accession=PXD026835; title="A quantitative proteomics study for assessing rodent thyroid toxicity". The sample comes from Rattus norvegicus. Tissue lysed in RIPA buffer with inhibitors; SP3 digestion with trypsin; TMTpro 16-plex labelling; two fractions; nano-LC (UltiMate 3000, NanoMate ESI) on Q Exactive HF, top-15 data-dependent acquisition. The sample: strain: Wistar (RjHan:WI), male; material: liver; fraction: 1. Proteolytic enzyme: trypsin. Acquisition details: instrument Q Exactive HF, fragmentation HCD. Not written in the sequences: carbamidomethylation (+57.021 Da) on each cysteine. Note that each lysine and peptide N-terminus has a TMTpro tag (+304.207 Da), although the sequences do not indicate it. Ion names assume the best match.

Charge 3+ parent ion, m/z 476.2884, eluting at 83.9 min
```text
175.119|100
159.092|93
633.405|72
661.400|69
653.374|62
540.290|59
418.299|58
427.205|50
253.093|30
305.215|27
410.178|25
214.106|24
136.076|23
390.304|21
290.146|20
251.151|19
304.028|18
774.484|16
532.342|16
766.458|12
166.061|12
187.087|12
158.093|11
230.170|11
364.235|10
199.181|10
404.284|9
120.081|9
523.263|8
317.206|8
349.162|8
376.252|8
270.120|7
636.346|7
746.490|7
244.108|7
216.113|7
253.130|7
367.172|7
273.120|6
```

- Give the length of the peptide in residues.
  Residue count: 9.

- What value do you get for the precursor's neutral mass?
  1425.843 Da [(m/z − 1.00728) × 3].

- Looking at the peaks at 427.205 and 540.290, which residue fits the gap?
  Subtraction gives 113.085, which matches the residue mass of leucine or isoleucine (L/I) (113.084).

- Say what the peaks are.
  * 175.119 = y1 +R
* 290.146 = y2 +D
* 427.205 = y3 +H
* 214.106 = y3 2+
* 540.290 = y4 +I
* 653.374 = y5 +L
* 766.458 = y6 +I
* 418.299 = b1 +L
* 661.400 = b3 +GW
* 774.484 = b4 +I
* 158.093 = y1-NH3
* 273.120 = y2-NH3
* 410.178 = y3-NH3
* 523.263 = y4-NH3
* 636.346 = y5-NH3
* 390.304 = a1
* 633.405 = a3
* 746.490 = a4
* 216.113 = internal GW-CO
* 244.108 = internal GW
* 251.151 = internal IH
* 253.093 = internal HD
* 364.235 = internal LIH
* 159.092 = imm W
* 305.215 = tag ion

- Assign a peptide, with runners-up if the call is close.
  {"LGWILIHDR": "99%"}

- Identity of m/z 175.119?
  That peak, m/z 175.119, is y1: the last residue (R), charge 1+.